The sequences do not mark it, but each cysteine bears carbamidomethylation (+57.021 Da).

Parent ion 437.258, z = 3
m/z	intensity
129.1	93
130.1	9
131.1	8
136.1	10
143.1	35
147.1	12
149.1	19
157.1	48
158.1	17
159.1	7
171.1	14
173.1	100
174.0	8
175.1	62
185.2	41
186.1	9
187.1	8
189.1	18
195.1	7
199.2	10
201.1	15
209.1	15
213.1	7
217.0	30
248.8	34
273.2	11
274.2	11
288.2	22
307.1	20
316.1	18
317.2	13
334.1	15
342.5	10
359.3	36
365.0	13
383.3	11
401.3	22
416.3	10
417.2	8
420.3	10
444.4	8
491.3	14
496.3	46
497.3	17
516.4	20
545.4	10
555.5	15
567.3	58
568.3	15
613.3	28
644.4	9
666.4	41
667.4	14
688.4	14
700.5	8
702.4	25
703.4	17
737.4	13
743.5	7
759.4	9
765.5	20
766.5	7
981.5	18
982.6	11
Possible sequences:
1. SLKSEVVAHALR, 99%
Calculated mass: 1308.7514 Da
Taxon: Mycolicibacterium smegmatis
Marked peaks:
m/z 175.1: y1+
m/z 288.2: y2+
m/z 359.3: y3+
m/z 496.3: y4+
m/z 248.8: y4++
m/z 567.3: y5+
m/z 666.4: y6+
m/z 765.5: y7+
m/z 383.3: y7++
m/z 981.5: y9+
m/z 491.3: y9++
m/z 555.5: y10++
m/z 201.1: b2+
m/z 416.3: b4+
m/z 545.4: b5+
m/z 273.2: b5++
m/z 644.4: b6+
m/z 743.5: b7+
m/z 157.1: y1-H2O+
m/z 173.1: a2+
m/z 497.3: y4+ isotope
m/z 667.4: y6+ isotope
m/z 766.5: y7+ isotope
m/z 982.6: y9+ isotope

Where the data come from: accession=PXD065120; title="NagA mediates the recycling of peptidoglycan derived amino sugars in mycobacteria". Source species: Mycolicibacterium smegmatis. The enzyme used for digestion was trypsin. MS/MS acquired on Orbitrap Fusion. Low-resolution MS/MS; allow 0.5 m/z on fragment masses.